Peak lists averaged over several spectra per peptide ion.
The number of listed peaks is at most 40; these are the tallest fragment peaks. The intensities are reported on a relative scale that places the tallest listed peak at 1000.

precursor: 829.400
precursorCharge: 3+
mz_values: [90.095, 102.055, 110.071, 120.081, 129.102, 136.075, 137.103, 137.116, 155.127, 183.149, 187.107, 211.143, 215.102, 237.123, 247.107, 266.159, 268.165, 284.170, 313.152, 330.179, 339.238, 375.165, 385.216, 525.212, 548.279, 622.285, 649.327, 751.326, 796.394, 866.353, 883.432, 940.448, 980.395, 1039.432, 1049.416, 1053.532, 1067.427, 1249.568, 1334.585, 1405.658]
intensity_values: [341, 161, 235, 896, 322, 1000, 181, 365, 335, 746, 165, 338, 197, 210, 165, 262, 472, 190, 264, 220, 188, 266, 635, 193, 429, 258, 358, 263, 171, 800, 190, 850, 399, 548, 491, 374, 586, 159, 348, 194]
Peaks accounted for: 155.127 = y1 +K[Label:13C(6)15N(2)] | 284.170 = y2 +E | 385.216 = y3 +T | 548.279 = y4 +Y | 649.327 = y5 +T | 796.394 = y6 +F | 883.432 = y7 +S | 940.448 = y8 +G | 1053.532 = y9 +I | 330.179 = b2 +YR[Label:13C(6)15N(4)] | 622.285 = b4 +YE | 751.326 = b5 +E | 866.353 = b6 +D | 980.395 = b7 +N | 1067.427 = b8 +S | 1334.585 = b11 +PLG | 137.116 = y1-H2O | 266.159 = y2-H2O | 313.152 = b2-NH3 | 1049.416 = b8-H2O | 525.212 = b8-H2O++ | 1039.432 = a8 | 183.149 = int. PL-CO | 211.143 = int. PL | 268.165 = int. PLG | 102.055 = imm E | 120.081 = imm F | 136.075 = imm Y
Best hit: YR[Label:13C(6)15N(4)]YEEDNSPLGVIGSFTYTEK[Label:13C(6)15N(2)], very high, 99%
Chemical formula: C99[13C]12H162N20[15N]6O38; Theoretical neutral mass: 2485.1768 Da

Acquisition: Species of origin: Escherichia coli. MS/MS fragmentation: HCD.